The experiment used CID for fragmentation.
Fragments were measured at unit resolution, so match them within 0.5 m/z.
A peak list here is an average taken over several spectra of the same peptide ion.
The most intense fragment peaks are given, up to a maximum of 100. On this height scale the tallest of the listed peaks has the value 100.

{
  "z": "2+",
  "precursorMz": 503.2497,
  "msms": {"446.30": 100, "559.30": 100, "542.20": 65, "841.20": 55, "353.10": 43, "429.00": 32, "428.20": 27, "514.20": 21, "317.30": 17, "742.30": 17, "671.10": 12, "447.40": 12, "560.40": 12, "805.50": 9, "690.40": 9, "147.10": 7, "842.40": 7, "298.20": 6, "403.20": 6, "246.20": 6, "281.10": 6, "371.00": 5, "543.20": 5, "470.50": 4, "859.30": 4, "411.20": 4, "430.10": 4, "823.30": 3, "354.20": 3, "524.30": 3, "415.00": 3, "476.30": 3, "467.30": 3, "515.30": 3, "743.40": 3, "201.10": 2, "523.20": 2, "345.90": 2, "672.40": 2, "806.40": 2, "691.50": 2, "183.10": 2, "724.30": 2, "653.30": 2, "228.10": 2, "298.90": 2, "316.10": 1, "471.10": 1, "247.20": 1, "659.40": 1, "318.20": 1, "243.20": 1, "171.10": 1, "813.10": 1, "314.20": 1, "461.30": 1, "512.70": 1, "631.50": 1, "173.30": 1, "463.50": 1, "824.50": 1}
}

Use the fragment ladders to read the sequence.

Precursor (2+) at m/z 503.2497: neutral mass 1004.485 Da.

y series, reading in from the C-terminus, initial value water plus a proton (19.018):
y1 147.10: +128.08 = K/Q
y2 246.20: +99.10 = V
y3 317.30: +71.10 = A
y4 446.30: +129.00 = E
y5 559.30: +113.00 = L/I
y6 690.40: +131.10 = M
y7 805.50: +115.10 = D
Gap from the last y ion to MH+: 199.99 = perhaps A + E, or C + P, or L/I + S, or T + V (order unknown)

From these steps alone: [gap 199.99]DMLEAV(K/Q). Each L may be isoleucine.

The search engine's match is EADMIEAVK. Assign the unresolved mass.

Gap 199.99 -> EA (200.080)
Total: 1004.485 Da calculated, 1004.485 Da from the precursor.

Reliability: 0.99
Marked peaks: 147.10 (y1) | 246.20 (y2) | 317.30 (y3) | 446.30 (y4) | 559.30 (y5) | 690.40 (y6) | 345.90 (y6^2+) | 805.50 (y7) | 403.20 (y7^2+) | 201.10 (b2) | 428.20 (y4-H2O) | 298.20 (b3-H2O) | 542.20 (b5-H2O) | 671.10 (b6-H2O) | 742.30 (b7-H2O) | 447.40 (y4 13C) | 543.20 (b5-H2O 13C) | 691.50 (y6 13C) | 743.40 (b7-H2O 13C) | 806.40 (y7 13C)